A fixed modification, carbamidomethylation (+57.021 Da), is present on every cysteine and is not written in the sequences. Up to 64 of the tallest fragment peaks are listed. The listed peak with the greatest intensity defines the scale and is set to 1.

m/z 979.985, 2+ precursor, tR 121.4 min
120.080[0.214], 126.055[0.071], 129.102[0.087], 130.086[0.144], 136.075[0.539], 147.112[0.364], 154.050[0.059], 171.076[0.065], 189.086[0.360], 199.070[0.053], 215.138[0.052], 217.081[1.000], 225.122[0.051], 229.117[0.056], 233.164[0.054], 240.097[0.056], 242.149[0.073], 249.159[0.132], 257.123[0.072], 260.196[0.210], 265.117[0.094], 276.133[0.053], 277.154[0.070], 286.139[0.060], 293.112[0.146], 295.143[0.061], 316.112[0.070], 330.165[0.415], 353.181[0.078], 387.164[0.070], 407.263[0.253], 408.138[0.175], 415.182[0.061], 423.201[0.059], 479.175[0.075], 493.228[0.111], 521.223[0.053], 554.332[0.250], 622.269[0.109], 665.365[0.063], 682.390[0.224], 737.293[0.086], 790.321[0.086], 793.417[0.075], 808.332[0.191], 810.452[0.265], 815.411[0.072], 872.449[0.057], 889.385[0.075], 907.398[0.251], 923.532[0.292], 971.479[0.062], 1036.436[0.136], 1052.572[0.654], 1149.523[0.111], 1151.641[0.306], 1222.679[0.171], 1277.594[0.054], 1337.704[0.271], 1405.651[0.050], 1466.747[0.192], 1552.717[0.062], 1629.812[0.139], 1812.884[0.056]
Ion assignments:
ion	m/z
y1	147.112
y2	260.196
y3	407.263
y4	554.332
y5	682.390
y6	810.452
y7	923.532
y8	1052.572
y9	1151.641
y10	1222.679
y11	1337.704
y12	1466.747
y13	1629.812
y13++	815.411
b2	217.081
b3	330.165
b4	493.228
b5	622.269
b6	737.293
b7	808.332
b8	907.398
b9	1036.436
b10	1149.523
b11	1277.594
b12	1405.651
b13	1552.717
y1-H2O	129.102
y1-NH3	130.086
y5-NH3	665.365
y6-NH3	793.417
b2-H2O	199.070
b7-H2O	790.321
b8-H2O	889.385
a2	189.086
precursor-NH3++	971.479
VE internal	229.117
LQ internal	242.149
IY-CO internal	249.159
QQ internal	257.123
YE-CO internal	265.117
QF internal	276.133
IY internal	277.154
DAV internal	286.139
YE internal	293.112
FF internal	295.143
EDA internal	316.112
YED internal	408.138
EDAV internal	415.182
QFF internal	423.201
YEDA internal	479.175
IYED internal	521.223
immonium F	120.080
immonium Y	136.075
Sequences that fit: {"SEIYEDAVELQQFFIK": "99%"}
Modified residues: none; Chemical formula: C91H135N19O29; Calculated monoisotopic mass: 1957.9673 Da; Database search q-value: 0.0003; Measured neutral mass: 1957.955 Da; Termini: one end was not made by the enzyme; Order not shown by the fragments: S1-E2

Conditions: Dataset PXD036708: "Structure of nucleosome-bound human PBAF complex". The material is from Homo sapiens. Experimental condition: strain: Expi293F; material: purified recombinant PBAF complex bound to acetylated nucleosome; treatment: DSS cross-linking with ADP-BeF3. For digestion, trypsin was used. MS instrument: Q Exactive | fragmentation: HCD.